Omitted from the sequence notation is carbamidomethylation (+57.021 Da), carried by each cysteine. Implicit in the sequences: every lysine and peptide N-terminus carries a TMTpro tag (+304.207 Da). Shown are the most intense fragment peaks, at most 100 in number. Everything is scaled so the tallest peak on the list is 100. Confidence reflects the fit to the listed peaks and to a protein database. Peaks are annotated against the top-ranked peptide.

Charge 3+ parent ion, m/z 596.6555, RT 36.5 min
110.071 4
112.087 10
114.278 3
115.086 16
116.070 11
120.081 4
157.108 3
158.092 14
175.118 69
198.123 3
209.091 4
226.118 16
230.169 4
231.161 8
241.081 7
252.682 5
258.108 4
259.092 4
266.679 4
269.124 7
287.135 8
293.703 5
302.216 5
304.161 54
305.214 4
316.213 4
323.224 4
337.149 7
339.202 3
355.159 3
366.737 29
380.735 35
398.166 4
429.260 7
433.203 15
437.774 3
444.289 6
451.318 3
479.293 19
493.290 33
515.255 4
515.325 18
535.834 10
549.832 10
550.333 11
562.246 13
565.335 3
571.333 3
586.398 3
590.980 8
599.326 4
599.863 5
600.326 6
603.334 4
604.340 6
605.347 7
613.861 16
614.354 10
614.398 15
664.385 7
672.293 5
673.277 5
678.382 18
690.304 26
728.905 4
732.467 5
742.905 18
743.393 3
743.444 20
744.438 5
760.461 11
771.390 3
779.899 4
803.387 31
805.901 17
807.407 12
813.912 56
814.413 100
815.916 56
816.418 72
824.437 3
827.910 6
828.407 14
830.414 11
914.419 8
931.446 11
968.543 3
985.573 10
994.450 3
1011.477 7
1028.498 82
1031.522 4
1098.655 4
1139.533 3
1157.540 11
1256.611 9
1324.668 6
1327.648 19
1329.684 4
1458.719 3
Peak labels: {"y(1) +R": 175.118, "y(2) +E": 304.161, "y(3) +E": 433.203, "y(4) +E": 562.246, "y(5) +Q": 690.304, "y(6) +L": 803.387, "y(7) +Q": 931.446, "y(8) +P": 1028.498, "y(9) +E": 1157.540, "y(10) +V": 1256.611, "y(11) +A": 1327.648, "b(1)^2+ +R": 231.161, "b(2)^2+ +A": 266.679, "b(3)^2+ +V": 316.213, "b(4) +E": 760.461, "b(4)^2+": 380.735, "b(5)^2+ +P": 429.260, "b(6) +Q": 985.573, "b(6)^2+": 493.290, "b(7) +L": 1098.655, "b(7)^2+": 549.832, "b(8)^2+ +Q": 613.861, "b(9)^2+ +E": 678.382, "b(10)^2+ +E": 742.905, "y(1)-18": 157.108, "y(1)-17": 158.092, "y(2)-17": 287.135, "y(5)-18": 672.293, "y(5)-17": 673.277, "y(7)-17": 914.419, "y(8)-17": 1011.477, "y(9)-18": 1139.533, "b(2)-17": 515.325, "b(3)-17": 614.398, "b(6)-17": 968.543, "b(8)-17^2+": 605.347, "a(4)": 732.467, "p-17^3+": 590.980, "int(PQ-28)": 198.123, "int(PQ)": 226.118, "int(EE-18)": 241.081, "int(QE)": 258.108, "int(EE)": 259.092, "int(EPQ-18)": 337.149, "int(PQL)": 339.202, "int(EPQ)": 355.159, "imm R-17": 112.087, "cleaved tag": 305.214, "b(7)^2+ isotope": 550.333}
Leading candidate: RAVEPQLQEEER
Match probability: 99%
Other possibilities: none
Chemical formula: C69[13C]7H127N21[15N]2O26
Calculated mass: 1786.9498 Da
Explained intensity: 54%
Protein match: Phospholipid transfer protein (PLTP, P55058)
Position in protein: 251-262
Species: Homo sapiens
Precursor neutral mass: 1786.945 Da
Specificity: one end was not made by the enzyme

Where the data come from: Species: Homo sapiens. Proteolytic enzyme: trypsin. Acquisition details: instrument Orbitrap Exploris 480, fragmentation HCD.